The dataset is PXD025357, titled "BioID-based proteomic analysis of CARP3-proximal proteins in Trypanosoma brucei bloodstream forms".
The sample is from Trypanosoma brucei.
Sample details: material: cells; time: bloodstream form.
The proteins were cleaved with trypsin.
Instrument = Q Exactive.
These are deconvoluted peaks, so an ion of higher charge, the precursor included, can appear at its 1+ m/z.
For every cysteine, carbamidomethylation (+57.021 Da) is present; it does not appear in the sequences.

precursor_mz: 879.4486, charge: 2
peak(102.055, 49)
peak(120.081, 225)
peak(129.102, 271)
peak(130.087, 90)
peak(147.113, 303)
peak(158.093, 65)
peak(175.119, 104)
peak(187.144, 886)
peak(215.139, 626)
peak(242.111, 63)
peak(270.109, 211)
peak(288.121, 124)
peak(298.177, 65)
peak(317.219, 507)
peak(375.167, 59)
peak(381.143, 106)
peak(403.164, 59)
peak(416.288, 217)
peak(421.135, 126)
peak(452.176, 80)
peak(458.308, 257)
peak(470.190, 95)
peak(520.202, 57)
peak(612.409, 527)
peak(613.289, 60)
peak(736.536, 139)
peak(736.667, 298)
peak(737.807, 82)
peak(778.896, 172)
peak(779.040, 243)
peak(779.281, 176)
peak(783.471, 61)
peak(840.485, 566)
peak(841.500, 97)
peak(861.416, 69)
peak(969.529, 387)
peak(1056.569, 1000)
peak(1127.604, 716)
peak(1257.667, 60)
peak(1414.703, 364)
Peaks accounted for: 1056.569 y11, 187.144 a2, 1127.604 y12, 215.139 b2, 840.485 y9, 612.409 y6, 317.219 y3, 969.529 y10, 1414.703 y15, 147.113 y1, 129.102 y1-H2O, 416.288 y4, 270.109 internal EGT-H2O, 288.121 internal EGT, 130.087 y1-NH3, 783.471 y8, 613.289 b6-H2O, 102.055 Imm-E
Possible identities: {"TLEGTEASEGGNPVVGLK": "very strong, 99%"}
Mass error: -0.9 ppm; Intensity explained: 72%; Bonds covered: 11 of 17; Order taken from the database: T1-L2, G4-E6, G11-N12, P13-V14, G16-L17